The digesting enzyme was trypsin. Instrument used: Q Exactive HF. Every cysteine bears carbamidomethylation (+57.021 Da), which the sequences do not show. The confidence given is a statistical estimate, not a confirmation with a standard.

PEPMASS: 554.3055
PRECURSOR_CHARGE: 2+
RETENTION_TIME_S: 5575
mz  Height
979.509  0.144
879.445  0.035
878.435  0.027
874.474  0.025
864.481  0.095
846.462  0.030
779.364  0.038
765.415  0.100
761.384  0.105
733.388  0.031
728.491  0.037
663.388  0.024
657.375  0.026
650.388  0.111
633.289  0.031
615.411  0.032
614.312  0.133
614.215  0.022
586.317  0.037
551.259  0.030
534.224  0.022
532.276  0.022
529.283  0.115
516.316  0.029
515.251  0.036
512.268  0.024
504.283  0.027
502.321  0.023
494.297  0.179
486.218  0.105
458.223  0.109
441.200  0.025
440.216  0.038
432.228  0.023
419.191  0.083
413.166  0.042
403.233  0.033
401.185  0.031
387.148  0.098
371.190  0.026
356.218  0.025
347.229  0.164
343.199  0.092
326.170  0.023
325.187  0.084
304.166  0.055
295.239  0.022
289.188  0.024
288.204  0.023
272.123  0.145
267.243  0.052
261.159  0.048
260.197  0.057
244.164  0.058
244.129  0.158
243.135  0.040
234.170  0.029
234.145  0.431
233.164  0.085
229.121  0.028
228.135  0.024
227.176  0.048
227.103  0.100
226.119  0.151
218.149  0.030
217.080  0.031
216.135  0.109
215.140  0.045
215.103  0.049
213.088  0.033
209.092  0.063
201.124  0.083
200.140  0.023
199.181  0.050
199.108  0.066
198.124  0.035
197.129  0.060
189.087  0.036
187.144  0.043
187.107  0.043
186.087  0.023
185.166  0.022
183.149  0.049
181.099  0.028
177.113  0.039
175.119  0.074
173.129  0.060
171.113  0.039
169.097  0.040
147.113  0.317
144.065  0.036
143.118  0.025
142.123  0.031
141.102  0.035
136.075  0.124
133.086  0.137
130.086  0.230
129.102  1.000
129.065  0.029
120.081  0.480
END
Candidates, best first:
1. KDVDGVFLSK, 0.99
Modifications: none | Calculated monoisotopic mass: 1106.5972 Da | Error: -0.7 ppm | Share of listed intensity explained: 68% | Precursor neutral mass: 1106.596 Da | Residues whose order the peaks leave open: none
Matched peaks:
147.113: y1
234.145: y2
347.229: y3
494.297: y4
650.388: y6
765.415: y7
864.481: y8
979.509: y9
244.129: b2
343.199: b3
458.223: b4
515.251: b5
614.312: b6
761.384: b7
874.474: b8
129.102: y1-H2O
130.086: y1-NH3
226.119: b2-H2O
227.103: b2-NH3
325.187: b3-H2O
326.170: b3-NH3
440.216: b4-H2O
441.200: b4-NH3
216.135: a2
586.317: a6
733.388: a7
173.129: internal LS-CO
187.107: internal DV-CO
201.124: internal LS
215.103: internal DV
233.164: internal FL-CO
261.159: internal FL
272.123: internal VDG
304.166: internal GVF
371.190: internal VDGV
387.148: internal DVDG
419.191: internal DGVF
120.081: F immonium
234.170: internal FL-CO 13C